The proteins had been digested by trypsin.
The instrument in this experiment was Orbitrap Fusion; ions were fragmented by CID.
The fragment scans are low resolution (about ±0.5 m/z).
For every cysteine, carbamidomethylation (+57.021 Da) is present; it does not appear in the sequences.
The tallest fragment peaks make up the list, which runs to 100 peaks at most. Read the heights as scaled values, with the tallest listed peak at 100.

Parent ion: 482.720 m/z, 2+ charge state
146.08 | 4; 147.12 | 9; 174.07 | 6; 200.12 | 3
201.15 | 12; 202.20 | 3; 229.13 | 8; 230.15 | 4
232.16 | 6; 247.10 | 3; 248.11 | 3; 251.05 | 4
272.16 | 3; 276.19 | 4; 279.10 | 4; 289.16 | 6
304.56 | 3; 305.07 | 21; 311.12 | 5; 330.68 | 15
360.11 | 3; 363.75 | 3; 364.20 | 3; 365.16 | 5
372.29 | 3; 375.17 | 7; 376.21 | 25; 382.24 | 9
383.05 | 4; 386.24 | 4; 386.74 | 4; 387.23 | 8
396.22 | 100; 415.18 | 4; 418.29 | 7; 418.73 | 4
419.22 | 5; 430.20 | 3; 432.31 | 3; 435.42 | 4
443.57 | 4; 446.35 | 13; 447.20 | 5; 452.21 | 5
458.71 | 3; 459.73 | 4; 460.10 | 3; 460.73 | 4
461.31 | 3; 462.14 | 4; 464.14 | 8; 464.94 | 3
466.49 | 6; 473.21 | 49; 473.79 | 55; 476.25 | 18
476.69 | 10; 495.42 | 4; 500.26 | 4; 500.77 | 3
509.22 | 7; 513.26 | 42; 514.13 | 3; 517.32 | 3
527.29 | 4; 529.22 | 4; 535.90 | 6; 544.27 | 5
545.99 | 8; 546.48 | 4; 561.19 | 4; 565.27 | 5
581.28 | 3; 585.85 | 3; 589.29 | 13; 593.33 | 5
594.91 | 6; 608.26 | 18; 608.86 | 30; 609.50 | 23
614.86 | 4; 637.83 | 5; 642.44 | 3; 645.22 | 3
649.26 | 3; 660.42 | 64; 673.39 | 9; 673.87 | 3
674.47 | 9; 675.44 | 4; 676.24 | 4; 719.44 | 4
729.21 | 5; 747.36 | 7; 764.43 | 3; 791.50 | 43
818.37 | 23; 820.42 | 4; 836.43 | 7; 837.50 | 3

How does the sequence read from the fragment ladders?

Precursor neutral mass is 963.425 Da (m/z 482.720, charge state 2+).

The y ions, taken from the C-terminus, build up from water plus a proton (19.018):
y1 147.12: +128.10 = K/Q
y3 289.16: +142.04 = perhaps A + A
y4 376.21: +87.05 = S
y5 513.26: +137.05 = H
y6 660.42: +147.16 = F
y7 791.50: +131.08 = M
Remainder from the last y ion to MH+: 172.93 = an open gap

The b-ion series, read from the N-terminus, with a start of 1.007 (one proton):
b? 174.07: +173.06 = an open gap
b? 305.07: +131.00 = M
b? 452.21: +147.14 = F
b? 589.29: +137.08 = H
b? 676.24: +86.95 = S
b? 747.36: +71.12 = A
b? 818.37: +71.01 = A
Spacing between the final b ion and MH+ minus water: 128.05 = K/Q

Putting the steps together: <173.06>MFHSAA(K/Q). This is not a full sequence.

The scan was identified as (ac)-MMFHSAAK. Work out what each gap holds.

The gap of 173.06 is (ac)-M, calculated 173.051.
Its calculated mass is 963.431 Da, and the precursor gives 963.425.

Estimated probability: 99%
Fragment assignments:
* 396.22 = y7++
* 660.42 = y6
* 473.79 = parent-H2O++
* 791.50 = y7
* 513.26 = y5
* 376.21 = y4
* 818.37 = b7
* 305.07 = b2
* 330.68 = y6++
* 589.29 = b4
* 201.15 = y2-NH3
* 147.12 = y1
* 747.36 = b6
* 289.16 = y3
* 174.07 = b1
* 452.21 = b3
* 676.24 = b5
* 146.08 = a1
* 272.16 = y3-NH3
* 200.12 = y2-H2O
* 514.13 = y5 isotope